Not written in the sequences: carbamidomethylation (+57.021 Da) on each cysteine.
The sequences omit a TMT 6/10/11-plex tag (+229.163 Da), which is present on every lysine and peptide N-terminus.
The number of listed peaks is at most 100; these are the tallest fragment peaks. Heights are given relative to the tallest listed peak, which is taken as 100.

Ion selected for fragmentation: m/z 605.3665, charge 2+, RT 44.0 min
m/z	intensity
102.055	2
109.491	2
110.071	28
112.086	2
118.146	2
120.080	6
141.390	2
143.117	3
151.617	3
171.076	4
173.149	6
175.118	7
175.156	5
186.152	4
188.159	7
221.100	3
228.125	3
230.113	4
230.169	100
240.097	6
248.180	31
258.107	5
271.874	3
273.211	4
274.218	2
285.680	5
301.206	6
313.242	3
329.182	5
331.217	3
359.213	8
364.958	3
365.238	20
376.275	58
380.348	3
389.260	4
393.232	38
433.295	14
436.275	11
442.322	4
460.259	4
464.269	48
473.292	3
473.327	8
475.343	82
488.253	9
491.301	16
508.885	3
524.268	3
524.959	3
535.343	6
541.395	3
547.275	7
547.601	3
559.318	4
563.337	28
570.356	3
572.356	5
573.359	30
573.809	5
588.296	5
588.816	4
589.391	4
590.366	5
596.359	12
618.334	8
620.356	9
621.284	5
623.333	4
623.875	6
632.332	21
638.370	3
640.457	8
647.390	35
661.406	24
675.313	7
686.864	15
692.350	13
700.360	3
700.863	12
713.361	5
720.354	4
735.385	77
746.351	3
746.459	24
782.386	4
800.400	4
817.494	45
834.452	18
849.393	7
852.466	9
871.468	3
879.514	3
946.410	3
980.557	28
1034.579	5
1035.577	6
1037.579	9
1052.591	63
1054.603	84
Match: YAVGDVK
Probability correct: 99%
Runners-up: -
Theoretical neutral mass: 1208.7171 Da; Precursor mass error: +1.1 ppm; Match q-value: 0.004; Peptide ends: one end was not made by the enzyme; Residues the ladder does not order: none
Fragment annotation:
230.169,intact tag
475.343,y2
735.385,b5
376.275,y1
464.269,b2
817.494,y6
393.232,b1
647.390,y4
563.337,b3
746.459,y5
365.238,a1
834.452,b6
596.359,parent-H2O++
436.275,a2
620.356,b4
535.343,a3
590.366,y3
572.356,y3-H2O

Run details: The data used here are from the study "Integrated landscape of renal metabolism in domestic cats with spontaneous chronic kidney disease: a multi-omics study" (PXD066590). The sample analysed here came from Felis catus. Sample details: material: kidney cortex. Protease: trypsin. MS used: Orbitrap Fusion Lumos.